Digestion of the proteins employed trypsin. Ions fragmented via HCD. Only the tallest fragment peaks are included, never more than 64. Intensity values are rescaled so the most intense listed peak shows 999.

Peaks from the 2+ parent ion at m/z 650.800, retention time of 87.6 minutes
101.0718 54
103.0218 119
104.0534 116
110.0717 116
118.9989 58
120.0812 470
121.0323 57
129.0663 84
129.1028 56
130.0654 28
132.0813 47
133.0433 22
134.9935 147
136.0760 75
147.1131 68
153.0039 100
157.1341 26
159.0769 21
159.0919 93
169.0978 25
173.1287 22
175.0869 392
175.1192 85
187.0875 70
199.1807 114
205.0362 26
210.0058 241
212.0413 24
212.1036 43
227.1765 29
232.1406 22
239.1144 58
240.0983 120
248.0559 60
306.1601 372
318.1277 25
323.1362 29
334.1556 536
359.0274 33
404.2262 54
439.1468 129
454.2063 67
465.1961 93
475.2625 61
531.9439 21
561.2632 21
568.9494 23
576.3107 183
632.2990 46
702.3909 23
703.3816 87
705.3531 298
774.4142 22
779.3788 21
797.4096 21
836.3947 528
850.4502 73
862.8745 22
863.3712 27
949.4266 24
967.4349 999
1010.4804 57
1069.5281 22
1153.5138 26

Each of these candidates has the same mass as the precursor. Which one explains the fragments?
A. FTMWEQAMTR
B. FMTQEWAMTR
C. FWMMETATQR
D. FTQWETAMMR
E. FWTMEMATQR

FWMMETATQR, listed as C. Series b and y, matched ions: 2 for A, 2 for B, 10 for C, 3 for D and 6 for E.

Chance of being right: 99%
Matched peaks: 101.0718 is imm(Q), 104.0534 is imm(M), 120.0812 is imm(F), 159.0919 is imm(W), 175.1192 is y1, 306.1601 is a2, 318.1277 is internal WM, 334.1556 is b2, 404.2262 is y3, 465.1961 is b3, 475.2625 is y4, 576.3107 is y5, 705.3531 is y6, 836.3947 is y7, 949.4266 is y8-H2O, 967.4349 is y8, 1153.5138 is y9